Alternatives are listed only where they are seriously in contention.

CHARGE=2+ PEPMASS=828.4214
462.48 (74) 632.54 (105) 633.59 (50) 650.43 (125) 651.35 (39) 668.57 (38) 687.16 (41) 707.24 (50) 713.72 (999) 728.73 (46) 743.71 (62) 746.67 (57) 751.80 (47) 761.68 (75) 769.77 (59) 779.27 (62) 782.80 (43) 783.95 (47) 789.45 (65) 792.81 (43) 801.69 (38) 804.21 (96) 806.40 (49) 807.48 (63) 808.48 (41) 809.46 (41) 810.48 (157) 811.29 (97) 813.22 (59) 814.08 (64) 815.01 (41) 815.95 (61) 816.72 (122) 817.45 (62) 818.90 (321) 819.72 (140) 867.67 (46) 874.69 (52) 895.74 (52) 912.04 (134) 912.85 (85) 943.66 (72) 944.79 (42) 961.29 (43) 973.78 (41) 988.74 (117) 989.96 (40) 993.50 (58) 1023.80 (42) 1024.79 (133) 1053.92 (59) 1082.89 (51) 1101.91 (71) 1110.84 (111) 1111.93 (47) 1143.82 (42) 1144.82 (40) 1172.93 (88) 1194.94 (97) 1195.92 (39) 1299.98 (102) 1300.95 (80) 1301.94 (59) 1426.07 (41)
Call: MVPFAGWSM[Oxidation]PLLYK (90%)
Modified residues: oxidation on M9
Monoisotopic mass: 1654.8251 Da
Precursor mass error: +1.9 ppm
Explained intensity: 22%
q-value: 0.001
Order not shown by the fragments: M1-V2, P3-A5, G6-W7, S8-K14
Peak annotations:
ion	m/z
y12(2+)	713.72
b7	789.45
y9	1110.84
y9 13C	1111.93

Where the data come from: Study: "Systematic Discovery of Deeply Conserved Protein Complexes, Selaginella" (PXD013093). Sample organism: Selaginella moellendorffii. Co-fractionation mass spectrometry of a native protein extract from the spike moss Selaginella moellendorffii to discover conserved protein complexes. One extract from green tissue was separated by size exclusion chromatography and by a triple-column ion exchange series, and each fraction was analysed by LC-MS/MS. Experimental condition: run type: fraction series; material: green tissue; extract: native protein extract, size exclusion chromatography; fraction: SEC fraction 20. Proteins were subjected to digestion with trypsin. MS used: Orbitrap Fusion Lumos. MS2 resolution: low (0.5 m/z tolerance).